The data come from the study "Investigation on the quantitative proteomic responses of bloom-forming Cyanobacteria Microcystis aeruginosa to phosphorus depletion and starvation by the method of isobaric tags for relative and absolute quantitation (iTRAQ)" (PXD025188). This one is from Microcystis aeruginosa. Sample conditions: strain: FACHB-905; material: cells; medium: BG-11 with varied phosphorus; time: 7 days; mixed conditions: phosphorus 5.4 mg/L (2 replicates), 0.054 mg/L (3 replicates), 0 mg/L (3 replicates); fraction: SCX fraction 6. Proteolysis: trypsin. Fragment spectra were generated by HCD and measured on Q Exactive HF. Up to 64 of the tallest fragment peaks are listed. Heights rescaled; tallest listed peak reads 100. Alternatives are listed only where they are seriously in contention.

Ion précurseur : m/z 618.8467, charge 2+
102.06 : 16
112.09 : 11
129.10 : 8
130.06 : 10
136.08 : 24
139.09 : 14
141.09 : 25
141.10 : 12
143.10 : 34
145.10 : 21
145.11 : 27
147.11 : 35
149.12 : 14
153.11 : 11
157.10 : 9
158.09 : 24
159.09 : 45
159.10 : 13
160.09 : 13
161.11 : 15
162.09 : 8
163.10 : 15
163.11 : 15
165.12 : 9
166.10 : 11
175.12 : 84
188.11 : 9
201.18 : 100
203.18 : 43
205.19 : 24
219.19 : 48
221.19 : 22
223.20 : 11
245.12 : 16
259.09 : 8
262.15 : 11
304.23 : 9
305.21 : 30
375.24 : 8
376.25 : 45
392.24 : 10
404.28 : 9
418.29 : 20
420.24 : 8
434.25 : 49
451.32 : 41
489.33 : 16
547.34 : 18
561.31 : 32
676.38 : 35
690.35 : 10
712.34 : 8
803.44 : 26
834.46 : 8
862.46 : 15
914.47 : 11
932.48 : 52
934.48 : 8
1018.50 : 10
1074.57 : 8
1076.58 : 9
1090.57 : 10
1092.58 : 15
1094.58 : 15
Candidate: (itraq8)-ELEWLSR, 0.99
Formula: C49[13C]7H89N14[15N]O16 | Calculated monoisotopic mass: 1235.6817 Da | Backbone bonds with an ion: 6 of 6 | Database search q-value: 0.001
What each peak is: 102.06 -> Imm-E, 112.09 -> Imm-R-NH3, 158.09 -> y1-NH3, 159.09 -> Imm-W, 175.12 -> y1, 245.12 -> y2-NH3, 262.15 -> y2, 305.21 -> whole tag, 375.24 -> y3, 434.25 -> b1, 547.34 -> b2, 561.31 -> y4, 676.38 -> b3, 690.35 -> y5, 803.44 -> y6, 834.46 -> a4, 862.46 -> b4